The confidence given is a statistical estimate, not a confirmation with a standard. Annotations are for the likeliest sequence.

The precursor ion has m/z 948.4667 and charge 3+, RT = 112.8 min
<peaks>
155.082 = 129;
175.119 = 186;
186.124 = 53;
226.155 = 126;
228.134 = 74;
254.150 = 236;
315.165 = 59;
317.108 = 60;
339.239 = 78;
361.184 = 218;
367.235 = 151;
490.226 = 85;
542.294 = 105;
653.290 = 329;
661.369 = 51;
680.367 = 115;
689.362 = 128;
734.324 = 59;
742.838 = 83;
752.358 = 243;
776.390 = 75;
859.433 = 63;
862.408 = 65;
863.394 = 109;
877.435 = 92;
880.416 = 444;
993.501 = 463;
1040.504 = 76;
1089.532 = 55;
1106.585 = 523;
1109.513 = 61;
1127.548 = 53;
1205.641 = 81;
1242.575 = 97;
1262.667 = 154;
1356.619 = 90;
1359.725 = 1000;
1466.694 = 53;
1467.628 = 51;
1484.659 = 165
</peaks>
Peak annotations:
175.119 → y1
361.184 → y3
490.226 → y4
653.290 → y5
752.358 → y6
880.416 → y7
993.501 → y8
1106.585 → y9
1205.641 → y10
1262.667 → y11
1359.725 → y12
680.367 → y12++
186.124 → b1
315.165 → b2
542.294 → b4
689.362 → b5
776.390 → b6
877.435 → b7
1040.504 → b8
1127.548 → b9
1242.575 → b10
1356.619 → b11
1484.659 → b12
742.838 → b12++
862.408 → y7-H2O
863.394 → y7-NH3
859.433 → b7-H2O
1467.628 → b12-NH3
734.324 → b12-NH3++
661.369 → a5
155.082 → internal-PG
228.134 → internal-QV
254.150 → internal-PGV
317.108 → internal-SDN
367.235 → internal-PGVL
Sequence: [Carbamidomethyl]-KEQVFSTYSDNQPGVLIQVYEGER (0.80) / K[Carbamidomethyl]EQVFSTYSDNQPGVLIQVYEGER (0.05)

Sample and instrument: The sample originates from Arabidopsis thaliana. Purified TPLATE complex crosslinked with DSSO in solution, reduced, alkylated, Trypsin/LysC digested; nanoLC on 50 cm μPAC C18 column, Orbitrap Fusion Lumos data-dependent acquisition with stepped HCD. Enzymatic digestion was performed using trypsin.